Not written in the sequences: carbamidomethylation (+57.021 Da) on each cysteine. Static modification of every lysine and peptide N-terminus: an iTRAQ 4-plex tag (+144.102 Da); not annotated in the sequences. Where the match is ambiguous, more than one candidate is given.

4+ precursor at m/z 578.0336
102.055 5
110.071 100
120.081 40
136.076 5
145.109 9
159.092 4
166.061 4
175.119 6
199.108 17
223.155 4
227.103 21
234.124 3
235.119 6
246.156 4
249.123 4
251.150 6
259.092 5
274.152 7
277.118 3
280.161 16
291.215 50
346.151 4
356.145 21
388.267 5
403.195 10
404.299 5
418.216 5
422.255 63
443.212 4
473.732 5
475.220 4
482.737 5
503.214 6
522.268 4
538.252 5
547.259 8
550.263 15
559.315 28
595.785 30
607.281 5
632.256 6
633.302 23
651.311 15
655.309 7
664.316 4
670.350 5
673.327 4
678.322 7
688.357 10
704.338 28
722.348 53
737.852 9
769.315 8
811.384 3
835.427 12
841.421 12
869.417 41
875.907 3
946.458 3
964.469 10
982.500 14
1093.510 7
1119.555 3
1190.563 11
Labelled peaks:
y1 +K	291.22
y2 +M	422.26
y3 +H	559.32
y3++	280.16
y4 +E	688.36
y5 +F	835.43
y5++	418.22
y6 +E	964.47
y6++	482.74
y7 +E	1093.51
y7++	547.26
y8 +P	1190.56
y8++	595.79
y9++ +H	664.32
y9+++	443.21
b1 +E	274.15
b2 +E	403.20
b3 +F	550.26
b4 +T	651.31
b5 +A	722.35
b6 +F	869.42
b7 +L	982.50
b8 +H	1119.56
b10++ +PE	673.33
b11++ +E	737.85
b12++ +F	811.38
b13++ +E	875.91
y4-H2O	670.35
y6-H2O	946.46
y6-H2O++	473.73
y7-H2O++	538.25
y9-H2O++	655.31
b4-H2O	633.30
b5-H2O	704.34
a1	246.16
a3	522.27
a6	841.42
int(PE-CO)	199.11
int(LH-CO)	223.16
int(PE)	227.10
int(HP)	235.12
int(FT)	249.12
int(LH)	251.15
int(EE)	259.09
int(EF)	277.12
int(PEE)	356.15
int(PEEF)	503.21
int(PEEFE)	632.26
int(PEEFEH)	769.32
imm(E)	102.06
imm(H)	110.07
imm(F)	120.08
cleaved tag	145.11
Putative IDs:
1. EEFTAFLHPEEFEHMK: near certain
Mods: only the fixed ones; Theoretical neutral mass: 2308.1078 Da; Precursor error: -1.1 ppm; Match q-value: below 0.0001; Source protein: Reticulocalbin-1 (Rcn1, Q05186); Species: Mus musculus; Residues the ladder does not order: none

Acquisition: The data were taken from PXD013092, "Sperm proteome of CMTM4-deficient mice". Derived from Mus musculus. Enzyme: trypsin. Instrument | Q Exactive.